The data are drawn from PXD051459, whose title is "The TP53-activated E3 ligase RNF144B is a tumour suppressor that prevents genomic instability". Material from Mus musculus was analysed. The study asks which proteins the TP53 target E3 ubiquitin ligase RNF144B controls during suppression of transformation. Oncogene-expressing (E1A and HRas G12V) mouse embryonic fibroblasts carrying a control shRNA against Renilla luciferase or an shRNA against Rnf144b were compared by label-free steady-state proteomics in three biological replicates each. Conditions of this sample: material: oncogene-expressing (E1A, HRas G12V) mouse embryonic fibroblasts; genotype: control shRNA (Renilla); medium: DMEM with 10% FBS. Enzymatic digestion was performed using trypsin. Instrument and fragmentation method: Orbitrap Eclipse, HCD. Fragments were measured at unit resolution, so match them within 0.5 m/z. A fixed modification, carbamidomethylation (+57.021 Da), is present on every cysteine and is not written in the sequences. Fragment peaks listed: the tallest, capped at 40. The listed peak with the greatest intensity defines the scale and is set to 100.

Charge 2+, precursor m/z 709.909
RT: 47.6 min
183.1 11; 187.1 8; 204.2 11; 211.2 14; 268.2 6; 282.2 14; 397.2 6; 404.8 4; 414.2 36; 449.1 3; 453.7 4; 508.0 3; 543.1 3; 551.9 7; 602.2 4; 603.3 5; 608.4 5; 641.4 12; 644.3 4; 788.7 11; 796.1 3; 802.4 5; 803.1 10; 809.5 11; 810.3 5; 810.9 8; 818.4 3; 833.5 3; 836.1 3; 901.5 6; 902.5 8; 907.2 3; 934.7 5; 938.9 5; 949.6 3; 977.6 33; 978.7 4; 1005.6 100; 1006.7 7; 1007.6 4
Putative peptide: ATLAQRPAPVPLAN - 99%
Theoretical neutral mass: 1417.8041 Da
Intensity explained: 60%
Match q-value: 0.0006
Source protein: MYG1 exonuclease (Myg1, Q9JK81)
Position in protein: 363-376
Species: Mus musculus
Precursor neutral mass: 1417.803 Da
Cleavage: one end was not made by the enzyme
Order taken from the database: A1-Q5, P7-A8, P9-V10, P11-L12, A13-N14
Annotated peaks: y_2-17 at 187.1; y_2 at 204.2; b_3-18 at 268.2; y_4-17 at 397.2; y_4 at 414.2; b_6 at 641.4; b_8 at 809.5; b_8 M+1 at 810.3; y_9 at 934.7; a_10 at 977.6; b_10 at 1005.6; b_10 M+1 at 1006.7